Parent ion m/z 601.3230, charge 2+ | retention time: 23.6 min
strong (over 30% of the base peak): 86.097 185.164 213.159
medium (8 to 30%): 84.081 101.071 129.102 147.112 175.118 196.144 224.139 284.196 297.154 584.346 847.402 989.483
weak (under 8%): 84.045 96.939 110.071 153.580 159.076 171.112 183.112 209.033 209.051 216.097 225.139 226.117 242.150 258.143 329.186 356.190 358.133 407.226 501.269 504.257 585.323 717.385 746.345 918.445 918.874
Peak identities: 147.112: y1; 504.257: y4; 847.402: y7; 918.445: y8; 989.483: y9; 213.159: b2; 284.196: b3; 129.102: y1-H2O; 258.143: y2-H2O; 185.164: a2; 171.112: internal VA; 216.097: internal TN; 242.150: internal VAA; 358.133: internal NQD; 84.045: E-H2O immonium; 84.081: K-NH3 immonium; 86.097: L/I immonium; 101.071: Q immonium
Best match: IVAATNQDLEK
Match confidence: 99%
Calculated mass: 1200.6350 Da; Intensity explained: 68%; Cleavages seen: 5 of 10; Order not shown by the fragments: I1-V2, T5-Q7, D8-E10

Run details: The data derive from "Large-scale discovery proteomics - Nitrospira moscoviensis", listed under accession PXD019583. Biological source: Nitrospira moscoviensis. The sample: run type: fraction series; strain: M-1; genome: NZ_CP011801.1; material: cells; medium: NOB mineral salts medium with nitrite; setting: membrane bioreactor, steady state; extract: soluble protein fraction, high pH reversed-phase fractionated; fraction: high pH fraction 2. The proteins were cleaved with trypsin. MS used: Q Exactive.